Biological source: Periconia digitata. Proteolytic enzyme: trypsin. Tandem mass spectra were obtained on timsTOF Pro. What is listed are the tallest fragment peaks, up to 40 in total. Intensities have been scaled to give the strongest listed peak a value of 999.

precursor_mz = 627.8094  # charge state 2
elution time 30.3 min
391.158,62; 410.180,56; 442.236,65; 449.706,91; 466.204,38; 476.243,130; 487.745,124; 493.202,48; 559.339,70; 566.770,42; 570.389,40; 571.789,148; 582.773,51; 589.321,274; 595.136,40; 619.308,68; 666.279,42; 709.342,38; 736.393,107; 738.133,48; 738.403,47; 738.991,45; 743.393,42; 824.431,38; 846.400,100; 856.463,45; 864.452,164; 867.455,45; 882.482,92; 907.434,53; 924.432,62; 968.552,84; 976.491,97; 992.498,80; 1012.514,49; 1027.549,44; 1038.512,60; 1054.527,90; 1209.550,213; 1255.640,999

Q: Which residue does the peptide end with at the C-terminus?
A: The residue is lysine (K).

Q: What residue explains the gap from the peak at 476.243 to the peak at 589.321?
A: The separation is 113.078, consistent with leucine or isoleucine (L/I) at residue mass 113.084.

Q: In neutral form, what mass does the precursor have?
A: 1253.604 Da, calculated as (m/z − 1.00728) × 2.

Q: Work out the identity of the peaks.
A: b3 (391.158) | y5 (476.243) | y9-H2O^2+ (487.745) | y6 (589.321) | b5 (666.279) | y7 (736.393) | y8 (864.452) | y9 (992.498)

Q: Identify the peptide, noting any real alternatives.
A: DFQQFLNGSAK, confident

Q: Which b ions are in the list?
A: b3 and b5.